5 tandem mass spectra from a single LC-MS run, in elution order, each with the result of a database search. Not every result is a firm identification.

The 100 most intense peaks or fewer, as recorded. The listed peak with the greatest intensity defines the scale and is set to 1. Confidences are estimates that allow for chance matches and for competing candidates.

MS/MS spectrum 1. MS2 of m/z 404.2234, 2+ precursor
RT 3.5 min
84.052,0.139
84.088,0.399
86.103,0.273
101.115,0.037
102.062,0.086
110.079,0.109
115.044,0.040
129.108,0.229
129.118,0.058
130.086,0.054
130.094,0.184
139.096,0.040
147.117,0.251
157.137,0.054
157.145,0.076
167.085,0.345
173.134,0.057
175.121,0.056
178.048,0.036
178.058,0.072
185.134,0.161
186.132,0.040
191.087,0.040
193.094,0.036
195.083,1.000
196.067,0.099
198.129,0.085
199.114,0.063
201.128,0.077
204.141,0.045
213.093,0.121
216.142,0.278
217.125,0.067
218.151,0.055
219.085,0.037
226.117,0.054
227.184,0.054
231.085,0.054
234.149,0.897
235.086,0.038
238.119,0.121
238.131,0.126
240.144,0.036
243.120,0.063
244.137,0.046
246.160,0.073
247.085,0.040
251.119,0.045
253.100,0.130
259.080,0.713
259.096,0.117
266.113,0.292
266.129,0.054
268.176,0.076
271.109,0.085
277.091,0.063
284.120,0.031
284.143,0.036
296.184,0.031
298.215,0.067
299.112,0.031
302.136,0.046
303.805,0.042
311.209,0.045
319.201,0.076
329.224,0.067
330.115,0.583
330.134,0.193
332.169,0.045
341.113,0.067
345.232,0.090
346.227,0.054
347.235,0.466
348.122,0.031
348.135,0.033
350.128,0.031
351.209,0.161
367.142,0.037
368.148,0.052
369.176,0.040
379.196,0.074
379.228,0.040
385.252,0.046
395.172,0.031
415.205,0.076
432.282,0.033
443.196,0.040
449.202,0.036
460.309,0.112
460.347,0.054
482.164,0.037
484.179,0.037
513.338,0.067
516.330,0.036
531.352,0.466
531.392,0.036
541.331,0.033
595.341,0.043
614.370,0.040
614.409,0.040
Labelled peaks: 234.15 y2+ +SK; 347.24 y3+ +L; 460.31 y4+ +L; 531.35 y5+ +A; 277.09 b2+ +EM(ox); 348.12 b3+ +A; 130.09 y1-NH3+; 217.13 y2-NH3+; 329.22 y3-H2O+; 513.34 y5-H2O+; 259.08 b2-H2O+; 330.12 b3-H2O+; 443.20 b4-H2O+; 298.22 internal-ALL; 332.17 internal-M(ox)AL
Sequence: EM(ox)ALLSK
Conf.: about even

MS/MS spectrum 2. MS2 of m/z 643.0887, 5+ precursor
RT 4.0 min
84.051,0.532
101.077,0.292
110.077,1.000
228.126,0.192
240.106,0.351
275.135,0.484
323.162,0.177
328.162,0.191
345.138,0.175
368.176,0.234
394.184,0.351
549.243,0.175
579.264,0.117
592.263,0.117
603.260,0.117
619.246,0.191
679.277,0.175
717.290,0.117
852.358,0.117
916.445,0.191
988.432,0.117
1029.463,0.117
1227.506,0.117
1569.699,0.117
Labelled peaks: none
Sequence: no confident match

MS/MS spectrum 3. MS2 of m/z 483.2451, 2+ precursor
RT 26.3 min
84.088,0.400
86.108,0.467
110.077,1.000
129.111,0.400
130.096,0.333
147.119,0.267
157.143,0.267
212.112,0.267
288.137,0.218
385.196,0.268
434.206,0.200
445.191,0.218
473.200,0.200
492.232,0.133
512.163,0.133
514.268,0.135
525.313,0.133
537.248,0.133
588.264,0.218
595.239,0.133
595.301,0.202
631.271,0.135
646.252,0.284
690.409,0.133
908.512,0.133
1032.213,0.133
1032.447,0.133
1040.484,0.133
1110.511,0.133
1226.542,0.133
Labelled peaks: none
Sequence: unassigned

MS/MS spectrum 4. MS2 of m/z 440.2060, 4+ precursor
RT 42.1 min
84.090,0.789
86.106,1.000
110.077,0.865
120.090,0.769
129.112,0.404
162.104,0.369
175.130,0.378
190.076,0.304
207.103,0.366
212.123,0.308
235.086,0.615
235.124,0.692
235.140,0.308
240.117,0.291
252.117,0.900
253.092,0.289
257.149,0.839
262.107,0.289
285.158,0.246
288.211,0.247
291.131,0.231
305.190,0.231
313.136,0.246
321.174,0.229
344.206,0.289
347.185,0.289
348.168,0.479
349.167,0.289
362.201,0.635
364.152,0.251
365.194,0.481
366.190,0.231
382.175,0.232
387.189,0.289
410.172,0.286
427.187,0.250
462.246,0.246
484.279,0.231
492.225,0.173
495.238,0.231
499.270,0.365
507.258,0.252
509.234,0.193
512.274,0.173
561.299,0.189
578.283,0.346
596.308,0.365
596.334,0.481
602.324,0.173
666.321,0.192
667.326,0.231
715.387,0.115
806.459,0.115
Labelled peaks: none
Sequence: unidentified

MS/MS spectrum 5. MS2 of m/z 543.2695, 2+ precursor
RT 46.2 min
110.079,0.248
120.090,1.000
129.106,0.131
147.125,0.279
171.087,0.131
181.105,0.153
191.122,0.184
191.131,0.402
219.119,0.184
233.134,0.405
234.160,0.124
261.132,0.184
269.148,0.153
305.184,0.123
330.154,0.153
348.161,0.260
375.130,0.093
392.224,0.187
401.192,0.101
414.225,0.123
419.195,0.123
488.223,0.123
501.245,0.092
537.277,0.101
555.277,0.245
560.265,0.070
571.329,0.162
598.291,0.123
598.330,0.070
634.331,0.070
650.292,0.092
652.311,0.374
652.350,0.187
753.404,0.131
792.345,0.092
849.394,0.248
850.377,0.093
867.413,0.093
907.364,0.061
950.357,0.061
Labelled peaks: 501.25 y4+; 598.29 y5+ +P; 375.13 b3+ +MQD; 488.22 b4+ +L
Sequence: MQDLPPC(cam)PK
Conf.: less likely
Other contenders: AFNTPYSASK - less likely

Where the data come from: Recorded for this sample: organism: Helicobacter pylori. Protein digestion was performed with trypsin.